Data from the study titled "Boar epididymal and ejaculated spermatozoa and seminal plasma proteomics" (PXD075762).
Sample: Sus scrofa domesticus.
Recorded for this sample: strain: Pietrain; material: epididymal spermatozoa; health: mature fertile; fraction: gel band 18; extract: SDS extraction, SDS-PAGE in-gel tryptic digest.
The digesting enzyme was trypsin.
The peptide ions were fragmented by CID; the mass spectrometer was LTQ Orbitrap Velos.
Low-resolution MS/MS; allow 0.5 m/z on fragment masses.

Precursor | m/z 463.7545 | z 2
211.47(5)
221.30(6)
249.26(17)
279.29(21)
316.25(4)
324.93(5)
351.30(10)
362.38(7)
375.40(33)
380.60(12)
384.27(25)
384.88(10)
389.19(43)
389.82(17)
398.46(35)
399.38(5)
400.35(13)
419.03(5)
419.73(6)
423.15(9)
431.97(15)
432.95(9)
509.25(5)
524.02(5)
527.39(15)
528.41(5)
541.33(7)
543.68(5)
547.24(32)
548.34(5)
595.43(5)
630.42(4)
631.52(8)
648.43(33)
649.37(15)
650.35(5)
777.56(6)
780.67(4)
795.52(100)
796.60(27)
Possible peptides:
1. KGTIM[Oxidation]TFL | 0.99
Elemental formula: C42H71N9O12S; Monoisotopic mass: 925.4943 Da; Precursor mass error: +0.2 ppm; Explained intensity: 48%; Backbone bonds with an ion: 3 of 7; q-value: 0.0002; Protein match: D-dopachrome decarboxylase (DDT, A0A8W4FG18); Protein positions: 111-118; Organism: Sus scrofa; Precursor neutral mass: 925.494 Da; Residues whose order the peaks leave open: K1-I4, M5-T6
Marked peaks: y2+ = 279.29 | y3-H2O+ = 362.38 | b7++ = 398.46 | b4+ = 400.35 | y4-H2O+ = 509.25 | y4+ = 527.39 | y4+ 13C = 528.41 | b6-H2O+ = 630.42 | b6+ = 648.43 | b6+ 13C = 649.37 | b7-H2O+ = 777.56 | b7+ = 795.52 | b7+ 13C = 796.60